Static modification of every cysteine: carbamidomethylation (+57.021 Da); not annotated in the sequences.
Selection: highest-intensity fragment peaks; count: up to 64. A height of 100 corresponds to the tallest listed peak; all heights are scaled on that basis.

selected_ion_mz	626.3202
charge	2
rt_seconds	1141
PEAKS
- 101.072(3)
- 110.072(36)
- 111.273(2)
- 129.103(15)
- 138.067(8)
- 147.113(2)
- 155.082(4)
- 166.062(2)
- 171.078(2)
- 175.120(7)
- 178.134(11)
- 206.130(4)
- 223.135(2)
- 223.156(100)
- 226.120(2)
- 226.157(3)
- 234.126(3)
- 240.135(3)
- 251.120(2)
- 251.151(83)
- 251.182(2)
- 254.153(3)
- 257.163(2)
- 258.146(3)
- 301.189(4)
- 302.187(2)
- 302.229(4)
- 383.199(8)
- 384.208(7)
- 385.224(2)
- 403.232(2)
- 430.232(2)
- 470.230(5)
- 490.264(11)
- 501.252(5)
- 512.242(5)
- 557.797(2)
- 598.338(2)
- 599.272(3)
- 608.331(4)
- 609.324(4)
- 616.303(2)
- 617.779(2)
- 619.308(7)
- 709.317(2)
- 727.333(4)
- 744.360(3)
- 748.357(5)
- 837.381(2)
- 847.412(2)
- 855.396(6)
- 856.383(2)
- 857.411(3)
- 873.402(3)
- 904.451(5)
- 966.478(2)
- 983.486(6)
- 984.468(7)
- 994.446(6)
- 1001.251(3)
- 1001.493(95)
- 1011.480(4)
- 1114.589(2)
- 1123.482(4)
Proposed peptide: HLPGVEESQQK
Est. probability: 99%
Mass error: +0.3 ppm; Intensity explained: 74%; Bonds covered: 9 of 10; Termini: one end was not made by the enzyme; Order taken from the database: none
Peak assignments: y1 147.113 | y3 403.232 | y4 490.264 | y5 619.308 | y6 748.357 | y7 847.412 | y8 904.451 | y9 1001.493 | y9 2+ 501.252 | y10 1114.589 | y10 2+ 557.797 | b2 251.151 | y1-H2O 129.103 | y2-H2O 257.163 | y2-NH3 258.146 | y3-H2O 385.224 | y9-H2O 983.486 | y9-NH3 984.468 | a2 223.156 | int PG 155.082 | int PGV 254.153 | int PGVEES 599.272 | imm Q 101.072 | imm H 110.072

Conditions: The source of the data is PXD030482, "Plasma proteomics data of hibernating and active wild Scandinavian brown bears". The sample derives from Ursus arctos arctos. Digest: trypsin. Instrument used: Q Exactive HF. Fragmentation used: HCD.